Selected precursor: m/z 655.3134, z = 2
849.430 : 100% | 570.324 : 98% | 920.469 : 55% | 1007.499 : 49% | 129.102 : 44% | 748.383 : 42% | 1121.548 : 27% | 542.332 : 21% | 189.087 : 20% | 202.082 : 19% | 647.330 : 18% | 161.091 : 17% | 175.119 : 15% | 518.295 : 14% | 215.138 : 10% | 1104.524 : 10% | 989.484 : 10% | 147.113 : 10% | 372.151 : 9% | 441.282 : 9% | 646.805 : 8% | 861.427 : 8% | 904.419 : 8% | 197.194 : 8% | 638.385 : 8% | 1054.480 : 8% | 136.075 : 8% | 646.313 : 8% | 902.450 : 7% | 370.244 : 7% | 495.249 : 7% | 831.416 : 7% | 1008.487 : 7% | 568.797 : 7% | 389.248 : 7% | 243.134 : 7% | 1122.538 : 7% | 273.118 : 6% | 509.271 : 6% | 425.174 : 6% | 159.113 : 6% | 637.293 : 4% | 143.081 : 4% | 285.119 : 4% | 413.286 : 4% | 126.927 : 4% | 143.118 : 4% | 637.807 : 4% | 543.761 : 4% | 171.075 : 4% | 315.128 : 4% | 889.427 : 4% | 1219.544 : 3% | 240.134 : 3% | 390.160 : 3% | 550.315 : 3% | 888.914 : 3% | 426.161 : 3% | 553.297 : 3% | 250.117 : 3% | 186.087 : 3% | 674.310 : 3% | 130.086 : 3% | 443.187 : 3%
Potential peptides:
1. TSNSATTEETIR	confident
Formula: C51H88N16O24 | Monoisotopic mass: 1308.6157 Da | Mass error: -2.7 ppm | Matched intensity: 58% | Bond coverage: 9 of 11 | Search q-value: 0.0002 | Measured neutral mass: 1308.612 Da
Assigned peaks: y1 = 175.12; y3 = 389.25; y4 = 518.30; y5 = 647.33; y6 = 748.38; y7 = 849.43; y8 = 920.47; y9 = 1007.50; y10 = 1121.55; b2 = 189.09; b4 = 390.16; y7-H2O = 831.42; y8-H2O = 902.45; y9-H2O = 989.48; y9-H2O++ = 495.25; y10-NH3 = 1104.52; b2-H2O = 171.08; b3-H2O = 285.12; b4-H2O = 372.15; b5-H2O = 443.19; a2 = 161.09; parent-H2O++ = 646.31; parent-NH3++ = 646.81; int. SN = 202.08; int. TI = 215.14; int. NSA = 273.12

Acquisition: Enzyme: trypsin. The spectra were recorded with HCD fragmentation.